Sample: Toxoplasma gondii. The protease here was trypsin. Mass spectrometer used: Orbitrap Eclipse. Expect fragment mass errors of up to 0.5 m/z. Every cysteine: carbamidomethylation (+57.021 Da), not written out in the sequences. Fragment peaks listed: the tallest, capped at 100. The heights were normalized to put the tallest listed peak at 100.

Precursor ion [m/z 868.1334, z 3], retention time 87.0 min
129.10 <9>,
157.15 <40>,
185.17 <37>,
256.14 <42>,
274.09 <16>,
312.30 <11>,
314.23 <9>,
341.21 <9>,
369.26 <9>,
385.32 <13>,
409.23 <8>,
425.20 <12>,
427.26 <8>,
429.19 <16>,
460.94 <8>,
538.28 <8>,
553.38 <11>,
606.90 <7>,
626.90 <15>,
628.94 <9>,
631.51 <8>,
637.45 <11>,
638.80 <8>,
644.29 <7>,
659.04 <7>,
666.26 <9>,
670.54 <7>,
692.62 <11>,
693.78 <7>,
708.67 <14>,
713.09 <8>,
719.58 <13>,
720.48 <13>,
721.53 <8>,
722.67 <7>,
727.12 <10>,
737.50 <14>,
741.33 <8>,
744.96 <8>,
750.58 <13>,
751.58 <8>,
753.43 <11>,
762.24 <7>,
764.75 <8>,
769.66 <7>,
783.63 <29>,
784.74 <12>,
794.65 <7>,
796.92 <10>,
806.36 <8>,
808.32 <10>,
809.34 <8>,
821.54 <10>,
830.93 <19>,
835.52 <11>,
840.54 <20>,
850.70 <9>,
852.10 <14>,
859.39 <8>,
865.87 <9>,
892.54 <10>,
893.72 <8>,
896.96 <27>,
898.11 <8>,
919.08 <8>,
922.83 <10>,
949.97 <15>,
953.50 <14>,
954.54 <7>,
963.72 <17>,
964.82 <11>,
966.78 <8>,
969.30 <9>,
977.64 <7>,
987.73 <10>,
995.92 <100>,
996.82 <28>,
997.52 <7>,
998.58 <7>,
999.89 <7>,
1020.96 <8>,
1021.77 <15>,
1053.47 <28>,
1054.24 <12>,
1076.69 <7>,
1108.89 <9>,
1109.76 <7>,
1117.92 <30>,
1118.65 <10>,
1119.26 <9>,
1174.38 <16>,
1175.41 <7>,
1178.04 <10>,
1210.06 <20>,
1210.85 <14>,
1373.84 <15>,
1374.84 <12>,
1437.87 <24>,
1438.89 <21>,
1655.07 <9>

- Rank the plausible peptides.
  AIALEDPTIIKPTM[+15.9949]AEAALYGLER
Assignment confidence: 0.99

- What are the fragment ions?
  637.45 = y5, 750.58 = y6 +L, 821.54 = y7 +A, 892.54 = y8 +A, 1021.77 = y9 +E, 1437.87 = y13, 719.58 = y13^2+, 896.96 = y16^2+ +IIK, 995.92 = y18^2+ +PT, 1053.47 = y19^2+ +D, 1117.92 = y20^2+ +E, 1174.38 = y21^2+ +L, 1210.06 = y22^2+ +A, 185.17 = b2 +AI, 256.14 = b3 +A, 369.26 = b4 +L, 157.15 = a2 or y1-18, 751.58 = y6 M+1, 1438.89 = y13 M+1

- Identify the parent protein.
  Uncharacterized protein (TGME49_291880, S8EXB5), residues 280 to 303.

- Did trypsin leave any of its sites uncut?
  None.

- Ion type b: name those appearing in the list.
  b2, b3 and b4.